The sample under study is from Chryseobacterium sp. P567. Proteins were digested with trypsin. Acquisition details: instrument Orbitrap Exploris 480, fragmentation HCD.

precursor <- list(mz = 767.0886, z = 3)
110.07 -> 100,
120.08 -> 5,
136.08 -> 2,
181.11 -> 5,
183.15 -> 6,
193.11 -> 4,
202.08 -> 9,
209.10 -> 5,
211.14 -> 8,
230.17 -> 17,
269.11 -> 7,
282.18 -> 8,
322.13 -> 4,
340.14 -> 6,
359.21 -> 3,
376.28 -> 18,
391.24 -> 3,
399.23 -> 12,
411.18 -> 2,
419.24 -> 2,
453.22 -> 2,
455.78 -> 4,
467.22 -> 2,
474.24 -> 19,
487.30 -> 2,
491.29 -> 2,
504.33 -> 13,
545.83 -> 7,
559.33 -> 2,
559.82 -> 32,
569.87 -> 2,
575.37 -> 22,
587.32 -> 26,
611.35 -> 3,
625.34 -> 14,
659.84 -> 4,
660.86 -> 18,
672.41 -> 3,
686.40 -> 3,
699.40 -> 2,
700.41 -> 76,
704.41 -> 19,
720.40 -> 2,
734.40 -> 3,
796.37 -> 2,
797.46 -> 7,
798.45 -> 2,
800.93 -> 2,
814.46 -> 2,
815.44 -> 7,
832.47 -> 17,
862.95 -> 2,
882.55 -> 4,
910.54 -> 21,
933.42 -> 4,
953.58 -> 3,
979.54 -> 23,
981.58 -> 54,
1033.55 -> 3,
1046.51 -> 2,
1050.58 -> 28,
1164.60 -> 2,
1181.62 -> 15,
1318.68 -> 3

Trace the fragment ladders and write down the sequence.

The precursor appears at m/z 767.0886 with charge 3+; its neutral mass is 2298.244 Da.

The y ions, taken from the C-terminus, build up from water plus a proton (19.018):
y1 376.28: +357.26 = K(+229.16)
y2 504.33: +128.05 = Q
y3 575.37: +71.04 = A
y4 704.41: +129.04 = E
y5 832.47: +128.06 = Q
y6 979.54: +147.07 = F
y7 1050.58: +71.04 = A
y8 1181.62: +131.04 = M
y9 1318.68: +137.06 = H
From: last y ion; to: whole peptide (MH+); difference: 980.57 = a stretch that the mass alone does not identify

Beginning at a proton (1.007), read the b ions from the N-terminus:
b1 359.21: +358.20 = E with the terminal +229.16
b2 474.24: +115.03 = D
b3 587.32: +113.08 = L/I
b4 700.41: +113.09 = L/I
b5 797.46: +97.05 = P
b6 910.54: +113.08 = L/I
b7 981.58: +71.04 = A

Match = [+229.1629]-EDIIPIAHMAFQEAQK[+229.1629], mass (calc.) = 2298.245 Da. These steps cannot tell L from I.

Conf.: 99%
Peak assignments:
immonium H: 110.07
immonium F: 120.08
int. AH-28: 181.11
int. IP-28: 183.15
int. AH: 209.10
int. IP: 211.14
cleaved tag: 230.17
int. HM: 269.11
int. PIA: 282.18
int. AHM: 340.14
b1: 359.21
y1: 376.28
int. AHMA: 411.18
int. PIAH: 419.24
b2: 474.24
y2-17: 487.30
y2: 504.33
a3: 559.33
b8^2: 559.82
y3: 575.37
b3: 587.32
b9^2: 625.34
y9^2: 659.84
b10^2: 660.86
a4: 672.41
y4-18: 686.40
b4: 700.41
y4: 704.41
b11^2: 734.40
b5: 797.46
y5-18: 814.46
y5-17: 815.44
y5: 832.47
b13^2: 862.95
a6: 882.55
b6: 910.54
a7: 953.58
y6: 979.54
b7: 981.58
y7-17: 1033.55
y7: 1050.58
y8-17: 1164.60
y8: 1181.62
y9: 1318.68